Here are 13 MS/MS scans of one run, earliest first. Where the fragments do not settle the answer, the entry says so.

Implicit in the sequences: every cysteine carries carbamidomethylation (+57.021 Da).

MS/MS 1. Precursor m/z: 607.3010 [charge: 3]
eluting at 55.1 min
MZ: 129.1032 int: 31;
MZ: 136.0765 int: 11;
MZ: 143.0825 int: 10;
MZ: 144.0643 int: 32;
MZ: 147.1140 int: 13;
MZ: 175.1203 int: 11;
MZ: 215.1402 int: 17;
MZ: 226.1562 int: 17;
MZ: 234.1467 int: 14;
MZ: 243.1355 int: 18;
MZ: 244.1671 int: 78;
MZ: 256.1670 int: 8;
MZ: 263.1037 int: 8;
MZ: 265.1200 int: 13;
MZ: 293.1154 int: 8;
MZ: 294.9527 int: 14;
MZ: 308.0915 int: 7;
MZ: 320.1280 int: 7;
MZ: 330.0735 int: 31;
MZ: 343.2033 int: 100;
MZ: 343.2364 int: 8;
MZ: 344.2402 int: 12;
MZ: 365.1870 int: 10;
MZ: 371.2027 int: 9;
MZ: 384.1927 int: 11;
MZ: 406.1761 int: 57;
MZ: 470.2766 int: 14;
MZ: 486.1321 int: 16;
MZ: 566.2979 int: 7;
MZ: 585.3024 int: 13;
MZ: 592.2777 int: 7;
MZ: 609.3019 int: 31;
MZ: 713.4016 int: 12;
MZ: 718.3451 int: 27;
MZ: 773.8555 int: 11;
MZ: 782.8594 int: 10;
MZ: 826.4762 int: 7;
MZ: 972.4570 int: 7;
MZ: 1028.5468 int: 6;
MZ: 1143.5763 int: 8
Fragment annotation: 147.1140 y1 | 234.1467 y2 | 371.2027 y3 | 470.2766 y4 | 585.3024 y5 | 713.4016 y6 | 826.4762 y7 | 1028.5468 y9 | 1143.5763 y10 | 718.3451 y12(2+) | 782.8594 y13(2+) | 143.0825 b2 | 256.1670 b3 | 129.1032 y1-H2O | 773.8555 y13-H2O(2+) | 609.3019 b11-H2O(2+) | 343.2033 int(KDV) | 136.0765 imm. Y
Candidate: AALEYEDSDIKDVHSK
Confidence: 99%
Calculated monoisotopic mass: 1818.8636 Da
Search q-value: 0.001
Cleavage: one end was not made by the enzyme
Order not fixed by the main ion series: Y5-E6, S8-D9

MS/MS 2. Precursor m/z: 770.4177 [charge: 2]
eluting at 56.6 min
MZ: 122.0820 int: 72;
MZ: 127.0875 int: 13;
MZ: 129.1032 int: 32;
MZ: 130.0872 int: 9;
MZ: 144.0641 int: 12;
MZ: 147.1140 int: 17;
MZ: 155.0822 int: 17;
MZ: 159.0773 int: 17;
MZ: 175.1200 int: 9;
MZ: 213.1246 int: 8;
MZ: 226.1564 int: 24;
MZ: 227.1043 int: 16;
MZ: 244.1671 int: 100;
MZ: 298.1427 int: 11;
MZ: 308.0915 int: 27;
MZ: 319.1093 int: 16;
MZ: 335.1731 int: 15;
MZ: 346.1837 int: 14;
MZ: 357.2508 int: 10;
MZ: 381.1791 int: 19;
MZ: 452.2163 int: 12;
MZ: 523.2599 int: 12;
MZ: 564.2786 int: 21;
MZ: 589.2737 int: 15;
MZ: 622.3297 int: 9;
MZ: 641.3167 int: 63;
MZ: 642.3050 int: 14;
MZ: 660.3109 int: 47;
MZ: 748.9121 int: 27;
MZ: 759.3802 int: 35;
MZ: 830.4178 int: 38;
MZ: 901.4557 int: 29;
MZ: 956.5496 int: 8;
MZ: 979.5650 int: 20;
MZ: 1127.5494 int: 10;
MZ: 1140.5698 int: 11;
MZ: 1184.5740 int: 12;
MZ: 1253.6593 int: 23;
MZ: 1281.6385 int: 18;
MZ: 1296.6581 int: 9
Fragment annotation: 147.1140 y1 | 244.1671 y2 | 357.2508 y3 | 956.5496 y9 | 1296.6581 b12 | 129.1032 y1-H2O | 130.0872 y1-NH3 | 226.1564 y2-H2O
Candidate: SK(carb)STHSQVGVEIPK
Confidence: 20%
Other contenders: (carb)-SKSTHSQVGVEIPK, 15%

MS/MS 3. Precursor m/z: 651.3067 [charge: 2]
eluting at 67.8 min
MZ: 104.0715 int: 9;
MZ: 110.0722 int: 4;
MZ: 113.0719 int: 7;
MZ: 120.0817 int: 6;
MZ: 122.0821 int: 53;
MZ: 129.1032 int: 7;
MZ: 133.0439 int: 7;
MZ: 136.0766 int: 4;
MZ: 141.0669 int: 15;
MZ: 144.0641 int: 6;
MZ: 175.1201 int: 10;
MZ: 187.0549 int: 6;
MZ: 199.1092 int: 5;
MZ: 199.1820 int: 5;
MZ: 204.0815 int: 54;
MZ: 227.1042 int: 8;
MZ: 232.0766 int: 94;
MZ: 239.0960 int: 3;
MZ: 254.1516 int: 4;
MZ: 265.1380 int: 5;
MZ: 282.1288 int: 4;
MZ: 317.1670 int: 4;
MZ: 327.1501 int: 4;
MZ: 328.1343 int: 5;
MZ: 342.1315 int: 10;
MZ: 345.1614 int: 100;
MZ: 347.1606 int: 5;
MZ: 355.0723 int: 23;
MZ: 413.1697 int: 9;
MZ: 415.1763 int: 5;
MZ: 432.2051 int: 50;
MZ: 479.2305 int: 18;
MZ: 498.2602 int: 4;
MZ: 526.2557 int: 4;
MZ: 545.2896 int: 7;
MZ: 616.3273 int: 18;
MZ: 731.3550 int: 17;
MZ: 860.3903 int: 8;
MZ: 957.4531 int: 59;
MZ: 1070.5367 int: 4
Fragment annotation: 175.1201 y1 | 432.2051 y3 | 545.2896 y4 | 616.3273 y5 | 731.3550 y6 | 860.3903 y7 | 957.4531 y8 | 479.2305 y8(2+) | 1070.5367 y9 | 232.0766 b2 | 345.1614 b3 | 415.1763 y3-NH3 | 327.1501 b3-H2O | 133.0439 a1 | 204.0815 a2 | 317.1670 a3 | 199.1092 int(PE-CO) | 227.1042 int(PE) | 342.1315 int(PED) | 413.1697 int(PEDA) | 526.2557 int(PEDAI)
Candidate: CALPEDAIPCR
Confidence: 99%
Calculated monoisotopic mass: 1300.5904 Da
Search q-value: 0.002
Cleavage: one end was not made by the enzyme
Order not fixed by the main ion series: C1-A2, P9-C10

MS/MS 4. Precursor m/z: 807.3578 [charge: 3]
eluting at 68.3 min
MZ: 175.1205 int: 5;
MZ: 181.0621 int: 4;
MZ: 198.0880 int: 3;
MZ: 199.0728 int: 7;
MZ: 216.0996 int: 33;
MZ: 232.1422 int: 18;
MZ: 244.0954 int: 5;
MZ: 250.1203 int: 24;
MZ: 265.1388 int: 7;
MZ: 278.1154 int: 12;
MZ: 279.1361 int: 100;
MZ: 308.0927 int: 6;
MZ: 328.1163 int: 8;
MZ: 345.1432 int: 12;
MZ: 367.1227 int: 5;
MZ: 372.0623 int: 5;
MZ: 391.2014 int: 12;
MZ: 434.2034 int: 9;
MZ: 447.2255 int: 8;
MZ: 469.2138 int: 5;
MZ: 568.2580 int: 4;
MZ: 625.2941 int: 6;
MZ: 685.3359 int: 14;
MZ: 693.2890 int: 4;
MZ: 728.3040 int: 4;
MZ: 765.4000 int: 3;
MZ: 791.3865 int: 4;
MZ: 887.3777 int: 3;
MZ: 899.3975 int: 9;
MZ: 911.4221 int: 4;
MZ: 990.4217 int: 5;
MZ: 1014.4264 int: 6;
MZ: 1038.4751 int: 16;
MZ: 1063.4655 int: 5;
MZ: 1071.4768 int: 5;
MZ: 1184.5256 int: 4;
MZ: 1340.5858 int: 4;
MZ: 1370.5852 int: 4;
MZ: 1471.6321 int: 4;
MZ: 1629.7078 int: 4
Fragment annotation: 279.1361 y2 | 447.2255 y4 | 990.4217 y9 | 1038.4751 y21(2+) | 216.0996 b2 | 345.1432 b3 | 1071.4768 b22(2+) | 198.0880 b2-H2O | 199.0728 b2-NH3 | 328.1163 b3-NH3 | 899.3975 b18-H2O(2+) | 244.0954 int(NE)
Candidate: TNEPGTATGESADAKFESSAPAPY with a sodium ion in place of a proton (+21.982 Da); the site is not settled
Confidence: 40%

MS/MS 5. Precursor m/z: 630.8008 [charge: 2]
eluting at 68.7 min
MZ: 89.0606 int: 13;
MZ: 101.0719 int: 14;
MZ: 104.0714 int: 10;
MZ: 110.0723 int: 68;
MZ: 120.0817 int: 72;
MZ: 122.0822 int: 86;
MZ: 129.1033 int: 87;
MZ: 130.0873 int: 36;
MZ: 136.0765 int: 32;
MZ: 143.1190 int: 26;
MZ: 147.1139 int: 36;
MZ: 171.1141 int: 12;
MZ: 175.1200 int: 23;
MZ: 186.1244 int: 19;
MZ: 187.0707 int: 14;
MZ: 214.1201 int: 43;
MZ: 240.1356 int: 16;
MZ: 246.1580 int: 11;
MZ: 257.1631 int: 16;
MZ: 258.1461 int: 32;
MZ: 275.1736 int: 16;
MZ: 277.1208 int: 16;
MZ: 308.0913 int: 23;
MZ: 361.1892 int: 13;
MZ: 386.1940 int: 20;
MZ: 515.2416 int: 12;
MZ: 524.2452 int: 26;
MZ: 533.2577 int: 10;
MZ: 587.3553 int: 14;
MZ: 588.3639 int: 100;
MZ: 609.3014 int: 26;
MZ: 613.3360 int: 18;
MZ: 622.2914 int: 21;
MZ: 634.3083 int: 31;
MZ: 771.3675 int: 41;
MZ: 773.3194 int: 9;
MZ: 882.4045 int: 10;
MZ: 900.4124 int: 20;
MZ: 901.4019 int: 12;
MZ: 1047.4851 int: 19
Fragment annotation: 147.1139 y1 | 275.1736 y2 | 533.2577 y4 | 634.3083 y5 | 771.3675 y6 | 900.4124 y7 | 1047.4851 y8 | 524.2452 y8(2+) | 214.1201 b2 | 361.1892 b3 | 129.1033 y1-H2O | 130.0873 y1-NH3 | 257.1631 y2-H2O | 258.1461 y2-NH3 | 882.4045 y7-H2O | 186.1244 a2 | 622.2914 p-NH3(2+) | 277.1208 int(FE) | 101.0719 imm. Q | 110.0723 imm. H | 120.0817 imm. F
Candidate: (carb)-GIFEHTEEQK
Confidence: 90%
Calculated monoisotopic mass: 1259.5782 Da
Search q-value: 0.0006
Order not fixed by the main ion series: G1-I2

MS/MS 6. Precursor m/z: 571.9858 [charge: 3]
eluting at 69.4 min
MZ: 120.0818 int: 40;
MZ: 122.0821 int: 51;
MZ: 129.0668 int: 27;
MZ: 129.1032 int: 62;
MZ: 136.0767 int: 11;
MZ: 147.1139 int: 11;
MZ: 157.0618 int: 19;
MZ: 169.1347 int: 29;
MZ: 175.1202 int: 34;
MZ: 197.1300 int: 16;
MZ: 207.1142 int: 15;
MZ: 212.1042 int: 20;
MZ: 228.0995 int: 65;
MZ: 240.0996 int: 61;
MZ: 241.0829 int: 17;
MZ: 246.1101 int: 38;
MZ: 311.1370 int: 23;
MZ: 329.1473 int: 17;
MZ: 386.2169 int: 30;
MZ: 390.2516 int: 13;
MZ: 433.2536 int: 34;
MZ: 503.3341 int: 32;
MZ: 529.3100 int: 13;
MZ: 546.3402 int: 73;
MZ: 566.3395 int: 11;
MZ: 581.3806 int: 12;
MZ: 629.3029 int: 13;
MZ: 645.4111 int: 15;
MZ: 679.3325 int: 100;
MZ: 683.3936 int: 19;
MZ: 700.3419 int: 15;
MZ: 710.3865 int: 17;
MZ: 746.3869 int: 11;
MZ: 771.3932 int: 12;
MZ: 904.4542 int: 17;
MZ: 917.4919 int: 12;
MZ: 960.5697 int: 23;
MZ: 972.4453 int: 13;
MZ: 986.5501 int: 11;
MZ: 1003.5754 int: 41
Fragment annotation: 175.1202 y1 | 433.2536 y3 | 546.3402 y4 | 645.4111 y5 | 1003.5754 y8 | 566.3395 y9(2+) | 529.3100 y4-NH3 | 986.5501 y8-NH3 | 240.0996 b2-H2O | 241.0829 b2-NH3 | 904.4542 b8-H2O | 683.3936 int(PVKPNF) | 120.0818 imm. F
Candidate: EQEPVKPNFVISK(carb)R
Confidence: 40%

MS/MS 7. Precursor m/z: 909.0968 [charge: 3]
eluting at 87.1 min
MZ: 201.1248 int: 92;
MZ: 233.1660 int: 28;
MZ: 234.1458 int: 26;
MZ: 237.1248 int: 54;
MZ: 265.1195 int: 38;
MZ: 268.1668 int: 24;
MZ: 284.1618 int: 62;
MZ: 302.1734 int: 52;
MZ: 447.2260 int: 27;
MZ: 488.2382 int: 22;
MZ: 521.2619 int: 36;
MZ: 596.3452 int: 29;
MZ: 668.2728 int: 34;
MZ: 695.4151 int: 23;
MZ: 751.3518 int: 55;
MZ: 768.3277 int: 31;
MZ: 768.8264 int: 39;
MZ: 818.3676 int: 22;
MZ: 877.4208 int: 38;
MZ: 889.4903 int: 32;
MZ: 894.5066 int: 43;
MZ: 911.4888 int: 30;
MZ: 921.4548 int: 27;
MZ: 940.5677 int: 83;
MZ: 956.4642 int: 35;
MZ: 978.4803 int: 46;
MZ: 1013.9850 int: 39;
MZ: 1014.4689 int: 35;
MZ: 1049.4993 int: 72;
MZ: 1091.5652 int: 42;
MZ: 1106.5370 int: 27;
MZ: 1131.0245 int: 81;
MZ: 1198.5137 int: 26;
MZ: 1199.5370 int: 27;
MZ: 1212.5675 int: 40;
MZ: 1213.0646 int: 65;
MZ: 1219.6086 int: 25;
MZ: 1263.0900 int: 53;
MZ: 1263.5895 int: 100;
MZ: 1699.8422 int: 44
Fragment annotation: 234.1458 y2 | 521.2619 y5 | 877.4208 y8 | 978.4803 y9 | 1091.5652 y10 | 1013.9850 y19(2+) | 1049.4993 y20(2+) | 1131.0245 y21(2+) | 1212.5675 y22(2+) | 1263.0900 y23(2+) | 201.1248 b2 | 302.1734 b3 | 1198.5137 b11 | 768.3277 b14(2+) | 284.1618 b3-H2O | 447.2260 b4-H2O | 237.1248 int(TY-CO) | 265.1195 int(TY) | 768.8264 b14(2+)+i | 1213.0646 y22(2+)+i | 1263.5895 y23(2+)+i
Candidate: TVTYYADASGFHAEVITNELGTESK + a sodium ion in place of a proton (+21.982 Da) (site open)
Confidence: 90%

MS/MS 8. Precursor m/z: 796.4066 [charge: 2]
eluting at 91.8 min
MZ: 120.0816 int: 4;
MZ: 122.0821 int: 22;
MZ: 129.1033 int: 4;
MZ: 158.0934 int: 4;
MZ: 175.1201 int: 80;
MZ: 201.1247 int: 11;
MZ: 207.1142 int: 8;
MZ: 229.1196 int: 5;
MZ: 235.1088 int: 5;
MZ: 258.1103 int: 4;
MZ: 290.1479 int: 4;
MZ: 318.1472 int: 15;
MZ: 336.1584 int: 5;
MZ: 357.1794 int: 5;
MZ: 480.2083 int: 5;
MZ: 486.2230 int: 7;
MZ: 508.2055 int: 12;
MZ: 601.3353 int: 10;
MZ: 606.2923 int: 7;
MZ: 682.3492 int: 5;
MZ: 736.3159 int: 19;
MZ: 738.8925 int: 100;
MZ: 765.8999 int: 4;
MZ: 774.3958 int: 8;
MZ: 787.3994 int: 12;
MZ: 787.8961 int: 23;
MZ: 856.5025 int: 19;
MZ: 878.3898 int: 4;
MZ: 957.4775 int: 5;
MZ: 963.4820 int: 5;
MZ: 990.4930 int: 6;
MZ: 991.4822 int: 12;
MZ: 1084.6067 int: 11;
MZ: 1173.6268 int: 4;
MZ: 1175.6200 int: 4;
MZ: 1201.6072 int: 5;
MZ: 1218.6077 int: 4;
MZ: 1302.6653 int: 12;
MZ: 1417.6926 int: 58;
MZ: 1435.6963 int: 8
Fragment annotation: 175.1201 y1 | 290.1479 y2 | 601.3353 y5 | 856.5025 y8 | 1084.6067 y10 | 682.3492 y12(2+) | 738.8925 y13(2+) | 229.1196 b2 | 357.1794 b3 | 508.2055 b4 | 736.3159 b6 | 878.3898 b8 | 991.4822 b9 | 1201.6072 b11 | 1302.6653 b12 | 1417.6926 b13 | 158.0934 y1-NH3 | 1218.6077 y11-NH3 | 201.1247 a2 | 480.2083 a4 | 963.4820 a9 | 1173.6268 a11 | 787.3994 p-H2O(2+) | 787.8961 p-NH3(2+)
Candidate: DLQEVEAALPITDR plus a sodium ion in place of a proton (+21.982 Da), site not determined
Confidence: 90%

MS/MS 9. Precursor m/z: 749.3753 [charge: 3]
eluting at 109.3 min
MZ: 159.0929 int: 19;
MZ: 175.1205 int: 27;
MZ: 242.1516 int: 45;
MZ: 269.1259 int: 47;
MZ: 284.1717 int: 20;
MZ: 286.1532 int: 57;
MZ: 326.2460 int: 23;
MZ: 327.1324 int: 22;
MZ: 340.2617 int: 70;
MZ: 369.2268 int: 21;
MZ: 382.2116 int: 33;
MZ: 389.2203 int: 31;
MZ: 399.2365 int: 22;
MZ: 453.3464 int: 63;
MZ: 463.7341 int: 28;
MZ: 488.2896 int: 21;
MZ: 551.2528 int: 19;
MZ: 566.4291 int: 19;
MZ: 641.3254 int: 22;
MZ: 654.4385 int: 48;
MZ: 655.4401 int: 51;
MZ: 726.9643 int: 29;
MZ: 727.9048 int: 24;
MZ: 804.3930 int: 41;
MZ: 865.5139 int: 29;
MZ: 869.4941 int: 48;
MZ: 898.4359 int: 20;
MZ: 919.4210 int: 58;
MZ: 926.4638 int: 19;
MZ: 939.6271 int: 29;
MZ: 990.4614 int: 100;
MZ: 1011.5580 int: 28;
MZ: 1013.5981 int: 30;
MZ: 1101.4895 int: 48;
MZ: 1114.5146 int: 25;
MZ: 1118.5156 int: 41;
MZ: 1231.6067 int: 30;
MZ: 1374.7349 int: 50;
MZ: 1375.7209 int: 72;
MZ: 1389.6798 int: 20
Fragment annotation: 284.1717 y2 | 641.3254 y5 | 804.3930 y6 | 919.4210 y7 | 990.4614 y8 | 1118.5156 y9 | 1231.6067 y10 | 1389.6798 y12 | 286.1532 b2 | 399.2365 b3 | 1101.4895 y9-NH3 | 551.2528 y9-NH3(2+) | 269.1259 b2-NH3 | 382.2116 b3-NH3 | 926.4638 b8-H2O | 463.7341 b8-H2O(2+) | 242.1516 int(LQ)
Candidate: NK(carb)LESELSALQADYDELHK
Confidence: 70%
Other contenders: (carb)-NKLESELSALQADYDELHK, 20%

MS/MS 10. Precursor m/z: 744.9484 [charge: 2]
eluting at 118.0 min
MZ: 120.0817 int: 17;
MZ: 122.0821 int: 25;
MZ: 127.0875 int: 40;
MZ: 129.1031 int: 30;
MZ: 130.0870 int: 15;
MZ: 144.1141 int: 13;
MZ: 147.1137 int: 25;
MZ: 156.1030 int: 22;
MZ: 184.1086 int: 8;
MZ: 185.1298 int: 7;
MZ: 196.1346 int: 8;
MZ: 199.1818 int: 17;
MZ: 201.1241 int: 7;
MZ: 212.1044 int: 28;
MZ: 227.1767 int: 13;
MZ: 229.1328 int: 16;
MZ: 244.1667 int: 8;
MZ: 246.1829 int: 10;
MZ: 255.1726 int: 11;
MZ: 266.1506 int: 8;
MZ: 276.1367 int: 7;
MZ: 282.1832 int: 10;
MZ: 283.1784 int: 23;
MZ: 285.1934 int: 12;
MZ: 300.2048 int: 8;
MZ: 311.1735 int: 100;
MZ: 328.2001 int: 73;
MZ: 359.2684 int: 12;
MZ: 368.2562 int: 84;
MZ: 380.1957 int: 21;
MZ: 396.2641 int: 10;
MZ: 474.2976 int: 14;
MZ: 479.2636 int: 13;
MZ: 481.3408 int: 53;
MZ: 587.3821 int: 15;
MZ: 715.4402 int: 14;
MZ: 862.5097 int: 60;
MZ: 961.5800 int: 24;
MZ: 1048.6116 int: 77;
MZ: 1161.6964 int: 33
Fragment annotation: 147.1137 y1 | 246.1829 y2 | 359.2684 y3 | 474.2976 y4 | 587.3821 y5 | 715.4402 y6 | 862.5097 y7 | 961.5800 y8 | 1048.6116 y9 | 1161.6964 y10 | 229.1328 b2 | 328.2001 b3 | 129.1031 y1-H2O | 130.0870 y1-NH3 | 212.1044 b2-NH3 | 311.1735 b3-NH3 | 144.1141 a1 | 300.2048 a3 | 201.1241 int(LS) | 276.1367 int(FQ) | 120.0817 imm. F
Candidate: K(carb)GVLSVFQLDLVK
Confidence: 90%
Calculated monoisotopic mass: 1487.8712 Da
Order not fixed by the main ion series: K1-G2

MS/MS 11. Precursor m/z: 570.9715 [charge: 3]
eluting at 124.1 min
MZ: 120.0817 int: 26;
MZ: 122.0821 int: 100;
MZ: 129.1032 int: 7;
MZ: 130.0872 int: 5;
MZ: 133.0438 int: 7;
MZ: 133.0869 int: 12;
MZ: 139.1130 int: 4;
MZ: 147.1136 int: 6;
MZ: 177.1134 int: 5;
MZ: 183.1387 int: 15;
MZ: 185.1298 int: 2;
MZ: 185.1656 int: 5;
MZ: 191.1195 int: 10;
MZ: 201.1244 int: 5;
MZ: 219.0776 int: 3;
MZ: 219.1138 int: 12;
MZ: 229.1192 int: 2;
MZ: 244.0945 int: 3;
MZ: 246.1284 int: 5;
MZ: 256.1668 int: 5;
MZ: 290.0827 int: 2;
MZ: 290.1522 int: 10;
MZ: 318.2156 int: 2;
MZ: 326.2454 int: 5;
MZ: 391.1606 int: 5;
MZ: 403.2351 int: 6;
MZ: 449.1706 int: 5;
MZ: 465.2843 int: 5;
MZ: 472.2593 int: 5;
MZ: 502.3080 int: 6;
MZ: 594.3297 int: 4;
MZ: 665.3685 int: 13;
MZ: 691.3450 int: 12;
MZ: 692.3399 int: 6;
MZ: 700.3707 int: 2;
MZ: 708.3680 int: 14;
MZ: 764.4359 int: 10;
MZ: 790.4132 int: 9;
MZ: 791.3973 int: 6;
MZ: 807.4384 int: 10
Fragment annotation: 147.1136 y1 | 318.2156 y2 | 465.2843 y3 | 594.3297 y4 | 708.3680 y5 | 807.4384 y6 | 219.1138 b2 | 290.1522 b3 | 403.2351 b4 | 502.3080 b5 | 129.1032 y1-H2O | 130.0872 y1-NH3 | 691.3450 y5-NH3 | 790.4132 y6-NH3 | 191.1195 a2 | 256.1668 int(AAL) | 391.1606 int(NEF) | 120.0817 imm. F | 133.0438 imm. C(cam)
Candidate: FAALVECIVNEFK(carb)K
Confidence: 90%
Calculated monoisotopic mass: 1709.8811 Da
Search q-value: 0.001
Order not fixed by the main ion series: F1-A2, E6-I8

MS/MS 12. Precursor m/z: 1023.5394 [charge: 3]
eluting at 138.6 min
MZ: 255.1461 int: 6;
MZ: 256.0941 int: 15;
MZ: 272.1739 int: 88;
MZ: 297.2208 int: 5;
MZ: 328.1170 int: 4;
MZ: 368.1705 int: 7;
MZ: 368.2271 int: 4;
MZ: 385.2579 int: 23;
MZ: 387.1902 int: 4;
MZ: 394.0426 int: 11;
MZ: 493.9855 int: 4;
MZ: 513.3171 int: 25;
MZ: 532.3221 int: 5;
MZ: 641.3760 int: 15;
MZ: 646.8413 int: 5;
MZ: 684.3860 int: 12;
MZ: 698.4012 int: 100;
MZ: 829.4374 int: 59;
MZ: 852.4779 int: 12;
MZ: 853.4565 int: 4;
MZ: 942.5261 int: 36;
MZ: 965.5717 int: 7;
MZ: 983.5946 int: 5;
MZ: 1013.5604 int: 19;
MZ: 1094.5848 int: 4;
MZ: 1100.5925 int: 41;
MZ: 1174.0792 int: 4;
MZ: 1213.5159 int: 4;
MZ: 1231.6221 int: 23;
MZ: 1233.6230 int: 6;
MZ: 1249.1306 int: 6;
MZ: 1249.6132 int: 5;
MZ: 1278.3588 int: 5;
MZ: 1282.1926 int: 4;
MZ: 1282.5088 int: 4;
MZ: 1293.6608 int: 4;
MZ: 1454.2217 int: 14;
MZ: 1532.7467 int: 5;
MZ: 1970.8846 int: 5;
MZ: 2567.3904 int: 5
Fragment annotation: 272.1739 y2 | 385.2579 y3 | 513.3171 y4 | 641.3760 y5 | 698.4012 y6 | 829.4374 y7 | 942.5261 y8 | 1013.5604 y9 | 1100.5925 y10 | 1231.6221 y11 | 1532.7467 y13 | 684.3860 b6 | 852.4779 b8 | 965.5717 b9 | 1094.5848 b10 | 255.1461 y2-NH3 | 368.2271 y3-NH3 | 1293.6608 b12-NH3 | 646.8413 b12-H2O(2+)
Candidate: IAGK(carb)RDPALEESILDWMSAIMGQQLPR
Confidence: 75%
Other contenders: (carb)-IAGKRDPALEESILDWMSAIMGQQLPR, 10%

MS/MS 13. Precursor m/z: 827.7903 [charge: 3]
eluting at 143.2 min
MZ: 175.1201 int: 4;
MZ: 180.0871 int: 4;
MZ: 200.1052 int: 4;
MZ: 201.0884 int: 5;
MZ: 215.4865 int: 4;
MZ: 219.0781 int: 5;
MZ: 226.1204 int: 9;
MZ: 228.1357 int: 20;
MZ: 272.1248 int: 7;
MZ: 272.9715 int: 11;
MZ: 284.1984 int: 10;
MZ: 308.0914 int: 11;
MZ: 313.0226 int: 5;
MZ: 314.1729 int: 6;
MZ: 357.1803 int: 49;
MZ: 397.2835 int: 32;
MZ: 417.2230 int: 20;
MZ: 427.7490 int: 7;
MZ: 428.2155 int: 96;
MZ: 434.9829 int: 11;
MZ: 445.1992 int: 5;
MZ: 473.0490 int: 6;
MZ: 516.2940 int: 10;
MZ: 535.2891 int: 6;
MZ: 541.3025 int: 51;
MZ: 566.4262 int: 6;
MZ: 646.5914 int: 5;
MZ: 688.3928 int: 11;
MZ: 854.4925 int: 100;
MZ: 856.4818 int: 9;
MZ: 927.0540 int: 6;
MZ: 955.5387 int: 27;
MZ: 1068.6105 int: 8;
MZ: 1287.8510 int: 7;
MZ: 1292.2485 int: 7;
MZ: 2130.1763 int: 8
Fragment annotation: 175.1201 y1 | 417.2230 y4 | 516.2940 y5 | 854.4925 y8 | 427.7490 y8(2+) | 955.5387 y9 | 228.1357 b2 | 357.1803 b3 | 428.2155 b4 | 541.3025 b5 | 200.1052 int(AQ) | 201.0884 int(AE) | 226.1204 int(PQ) | 272.1248 int(AEA) | 314.1729 int(EAL)
Candidate: (carb)-LAEALLSSAAQVESLTPQLVNAGR
Confidence: 40%

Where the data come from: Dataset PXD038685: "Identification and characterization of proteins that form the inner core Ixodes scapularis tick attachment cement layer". Species listed for the study: Ixodes scapularis and Oryctolagus cuniculus. For digestion, trypsin was used. Analysis was carried out on Q Exactive HF.